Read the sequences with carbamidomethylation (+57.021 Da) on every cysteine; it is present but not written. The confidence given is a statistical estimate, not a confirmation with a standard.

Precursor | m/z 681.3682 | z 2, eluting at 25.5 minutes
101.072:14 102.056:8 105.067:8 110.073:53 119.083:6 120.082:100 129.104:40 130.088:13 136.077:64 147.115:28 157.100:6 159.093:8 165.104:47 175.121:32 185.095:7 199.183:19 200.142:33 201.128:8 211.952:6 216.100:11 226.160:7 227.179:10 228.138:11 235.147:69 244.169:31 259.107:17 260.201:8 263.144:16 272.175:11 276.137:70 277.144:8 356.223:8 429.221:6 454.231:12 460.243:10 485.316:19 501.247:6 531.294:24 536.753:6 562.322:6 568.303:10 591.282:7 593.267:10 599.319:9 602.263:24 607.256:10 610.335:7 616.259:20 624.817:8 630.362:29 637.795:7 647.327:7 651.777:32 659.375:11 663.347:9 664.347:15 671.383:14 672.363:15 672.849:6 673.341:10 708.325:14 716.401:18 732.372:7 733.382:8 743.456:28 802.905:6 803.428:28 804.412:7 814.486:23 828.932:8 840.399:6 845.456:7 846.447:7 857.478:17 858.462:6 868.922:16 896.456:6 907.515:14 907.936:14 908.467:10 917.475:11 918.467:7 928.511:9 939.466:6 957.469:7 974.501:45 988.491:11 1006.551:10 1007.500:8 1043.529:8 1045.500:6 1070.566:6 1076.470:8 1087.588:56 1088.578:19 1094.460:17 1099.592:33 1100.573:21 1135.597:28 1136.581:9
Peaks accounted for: 235.147 (a2), 136.077 (Y immonium), 129.104 (y1-H2O), 1099.592 (y11), 244.169 (y2), 147.115 (y1), 857.478 (y8), 263.144 (b2), 672.363 (parent-H2O^2), 101.072 (Q immonium), 671.383 (y6), 130.088 (y1-NH3), 673.341 (b7-H2O), 928.511 (y9), 226.160 (y2-H2O), 672.849 (parent-NH3^2)
Peptide: YVGNASVAQDIPK, favoured
Observed mass: 1360.722 Da

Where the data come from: Sample organism: Homo sapiens. Conditions of this sample: strain: HK-2; material: cells. The proteins had been digested by trypsin. Setup: Q Exactive, HCD.